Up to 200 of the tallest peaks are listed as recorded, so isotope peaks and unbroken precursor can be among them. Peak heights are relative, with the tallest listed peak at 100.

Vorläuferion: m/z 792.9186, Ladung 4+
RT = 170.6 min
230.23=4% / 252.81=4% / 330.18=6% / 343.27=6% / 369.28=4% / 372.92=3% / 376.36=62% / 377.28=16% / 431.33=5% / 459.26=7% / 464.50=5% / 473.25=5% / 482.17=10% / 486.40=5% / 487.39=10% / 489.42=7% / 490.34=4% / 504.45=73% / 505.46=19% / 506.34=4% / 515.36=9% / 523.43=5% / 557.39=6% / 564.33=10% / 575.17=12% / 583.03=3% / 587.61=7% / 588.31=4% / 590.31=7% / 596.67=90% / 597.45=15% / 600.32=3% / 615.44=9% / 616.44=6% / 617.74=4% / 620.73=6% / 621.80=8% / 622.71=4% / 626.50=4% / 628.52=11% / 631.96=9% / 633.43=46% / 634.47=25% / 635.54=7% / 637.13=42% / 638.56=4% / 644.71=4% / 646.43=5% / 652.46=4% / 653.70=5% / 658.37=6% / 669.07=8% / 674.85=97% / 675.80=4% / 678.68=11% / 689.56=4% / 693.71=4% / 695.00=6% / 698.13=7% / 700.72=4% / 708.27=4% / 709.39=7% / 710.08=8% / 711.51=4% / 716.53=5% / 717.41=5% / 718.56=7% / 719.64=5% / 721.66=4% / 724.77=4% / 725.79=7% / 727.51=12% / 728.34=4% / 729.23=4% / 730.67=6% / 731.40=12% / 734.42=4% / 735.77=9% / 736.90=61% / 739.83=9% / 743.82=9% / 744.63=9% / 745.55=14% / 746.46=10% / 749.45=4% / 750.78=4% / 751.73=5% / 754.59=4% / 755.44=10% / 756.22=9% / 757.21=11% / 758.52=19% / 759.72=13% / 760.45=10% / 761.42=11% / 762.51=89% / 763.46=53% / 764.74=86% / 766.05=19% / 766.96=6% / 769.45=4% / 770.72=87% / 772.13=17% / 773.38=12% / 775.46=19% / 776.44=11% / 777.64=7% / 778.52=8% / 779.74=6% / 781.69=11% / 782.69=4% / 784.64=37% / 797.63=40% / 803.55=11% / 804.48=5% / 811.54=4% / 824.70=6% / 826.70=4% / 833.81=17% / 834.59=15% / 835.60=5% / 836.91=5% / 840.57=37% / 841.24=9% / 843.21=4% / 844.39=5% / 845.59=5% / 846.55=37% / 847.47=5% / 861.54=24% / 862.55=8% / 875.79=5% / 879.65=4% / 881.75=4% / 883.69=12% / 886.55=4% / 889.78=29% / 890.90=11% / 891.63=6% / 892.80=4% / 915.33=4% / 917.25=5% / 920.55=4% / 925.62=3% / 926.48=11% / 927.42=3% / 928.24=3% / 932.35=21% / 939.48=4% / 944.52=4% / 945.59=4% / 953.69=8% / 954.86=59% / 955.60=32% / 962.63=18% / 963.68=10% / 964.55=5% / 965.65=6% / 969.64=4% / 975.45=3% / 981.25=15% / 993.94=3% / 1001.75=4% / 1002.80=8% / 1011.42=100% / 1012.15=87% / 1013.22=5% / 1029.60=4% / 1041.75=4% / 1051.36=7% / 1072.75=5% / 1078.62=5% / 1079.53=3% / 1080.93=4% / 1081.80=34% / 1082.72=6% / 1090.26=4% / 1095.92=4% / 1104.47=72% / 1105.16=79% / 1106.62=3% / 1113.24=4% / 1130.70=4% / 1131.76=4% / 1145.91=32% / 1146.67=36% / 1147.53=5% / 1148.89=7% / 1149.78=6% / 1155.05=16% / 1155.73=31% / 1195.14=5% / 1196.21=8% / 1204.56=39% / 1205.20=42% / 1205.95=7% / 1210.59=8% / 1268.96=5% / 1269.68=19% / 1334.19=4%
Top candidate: [+229.1629]-LC[+57.0215]DDTK[+229.1629]PETFNQLWTVEEQK[+229.1629] (very strong)
Monoisotopic mass: 3167.6418 Da
Mass error: +1.1 ppm
Bond coverage: 11 of 19
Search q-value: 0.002
From protein: ZZ-type zinc finger-containing protein 3 (ZZZ3, Q8IYH5)
Residues: 642-661
Fragment annotation: b1 343.27, y1 376.36, y1 isotope 377.28, y2-NH3 487.39, y2 504.45, y2 isotope 505.46, y7++ 575.17, b6++ 596.67, y3-H2O 615.44, y3 633.43, y4-NH3 745.55, y4 762.51, y4 isotope 763.46, b10++ 833.81, y5 861.54, y5 isotope 862.55, b12++ 954.86, y6 962.63, y6 isotope 963.68, b13++ 1011.42, b14++ 1104.47, b15++ 1155.05, b16++ 1204.56

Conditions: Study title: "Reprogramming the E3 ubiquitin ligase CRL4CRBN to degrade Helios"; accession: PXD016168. Organism of origin: Homo sapiens. The sample: run type: fraction series; strain: Jurkat; material: cells; health: T-cell acute lymphoblastic leukemia cell line; time: 4 hours; tmt channels: vehicle (DMSO) x3, ALV1 1 µM, ALV2 1 µM; fraction: 20. The proteins underwent trypsin digestion. Spectra were acquired by CID fragmentation; the instrument was Orbitrap Fusion Lumos. Fragment tolerance: 0.5 m/z.